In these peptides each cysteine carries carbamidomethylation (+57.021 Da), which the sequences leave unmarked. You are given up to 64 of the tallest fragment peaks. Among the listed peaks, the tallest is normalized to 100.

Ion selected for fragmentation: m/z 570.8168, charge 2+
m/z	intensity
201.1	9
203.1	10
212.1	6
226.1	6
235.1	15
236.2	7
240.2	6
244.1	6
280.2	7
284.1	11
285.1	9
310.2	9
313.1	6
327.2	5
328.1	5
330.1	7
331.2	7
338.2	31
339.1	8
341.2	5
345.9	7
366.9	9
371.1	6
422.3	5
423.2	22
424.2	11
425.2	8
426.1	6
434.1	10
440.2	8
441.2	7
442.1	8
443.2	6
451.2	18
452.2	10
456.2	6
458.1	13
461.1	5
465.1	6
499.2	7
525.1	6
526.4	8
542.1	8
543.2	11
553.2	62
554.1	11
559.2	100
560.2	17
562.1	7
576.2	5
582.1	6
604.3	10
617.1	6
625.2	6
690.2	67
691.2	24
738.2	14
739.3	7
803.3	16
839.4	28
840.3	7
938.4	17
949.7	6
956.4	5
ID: (pyro)-QLLIMPTWR, probable, 90%
Elemental formula: C54H85N13O12S | Precursor mass error: +2.5 ppm | Backbone bonds with an ion: 3 of 8 | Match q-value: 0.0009 | From protein: Minor teichoic acid biosynthesis protein GgaB (ggaB, P46918) | Organism: Bacillus subtilis | Order not fixed by the main ion series: Q1-L3, P6-R9
Matched peaks:
280.2  y4(2+)
310.2  a3
338.2  b3
423.2  a4
434.1  b4-NH3
451.2  b4
542.1  y4-NH3
559.2  y4
560.2  y4 isotope
690.2  y5
691.2  y5 isotope
803.3  y6

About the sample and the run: Source species: Bacillus subtilis subsp. subtilis NCIB 3610 = ATCC 6051 = DSM 10. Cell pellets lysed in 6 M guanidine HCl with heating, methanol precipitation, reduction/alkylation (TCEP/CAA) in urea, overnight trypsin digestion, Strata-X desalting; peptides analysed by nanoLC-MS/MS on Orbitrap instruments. Sample details: strain: NCIB 3610; material: pellicle biofilm cells; time: 28 h. Proteins were subjected to digestion with trypsin. Fragmentation type: HCD. Fragment tolerance: 0.5 m/z.